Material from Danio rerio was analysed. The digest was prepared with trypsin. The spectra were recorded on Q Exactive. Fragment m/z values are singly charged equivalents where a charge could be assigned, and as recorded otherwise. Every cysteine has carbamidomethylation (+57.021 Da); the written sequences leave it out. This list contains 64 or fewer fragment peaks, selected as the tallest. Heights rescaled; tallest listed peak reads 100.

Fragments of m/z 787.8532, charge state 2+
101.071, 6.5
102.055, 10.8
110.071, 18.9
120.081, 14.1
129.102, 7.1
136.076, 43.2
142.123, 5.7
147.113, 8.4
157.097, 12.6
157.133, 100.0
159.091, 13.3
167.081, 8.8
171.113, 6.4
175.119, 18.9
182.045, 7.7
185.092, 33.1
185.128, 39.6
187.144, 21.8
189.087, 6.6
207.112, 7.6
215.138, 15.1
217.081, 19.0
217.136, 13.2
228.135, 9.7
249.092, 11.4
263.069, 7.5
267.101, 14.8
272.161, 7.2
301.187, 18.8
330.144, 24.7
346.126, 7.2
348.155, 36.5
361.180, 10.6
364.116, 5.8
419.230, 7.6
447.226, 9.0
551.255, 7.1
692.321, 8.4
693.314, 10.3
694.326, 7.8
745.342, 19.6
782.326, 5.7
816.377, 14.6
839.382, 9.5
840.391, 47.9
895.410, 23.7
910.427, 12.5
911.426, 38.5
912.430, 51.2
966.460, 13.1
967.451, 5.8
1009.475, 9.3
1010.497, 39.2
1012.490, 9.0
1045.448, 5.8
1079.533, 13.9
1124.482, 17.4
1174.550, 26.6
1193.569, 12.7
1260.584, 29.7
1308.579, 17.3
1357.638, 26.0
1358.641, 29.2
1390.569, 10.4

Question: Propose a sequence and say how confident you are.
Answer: AISEELDHALNDM(+15.99)T
Match probability: 0.99

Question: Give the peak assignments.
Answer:
* 102.055 = y1-H2O+
* 110.071 = imm(H)
* 157.133 = a2+
* 185.128 = b2+
* 249.092 = y2-H2O+
* 267.101 = y2+
* 272.161 = b3+
* 346.126 = internal-SEE
* 364.116 = y3-H2O+
* 895.410 = b8+
* 966.460 = b9+
* 1045.448 = y9+
* 1079.533 = b10+
* 1193.569 = b11+
* 1390.569 = y12+

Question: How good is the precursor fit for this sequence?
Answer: Error in ppm: -0.7 (calculated m/z 787.8538).

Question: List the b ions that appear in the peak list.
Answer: b2, b3, b8, b9, b10 and b11.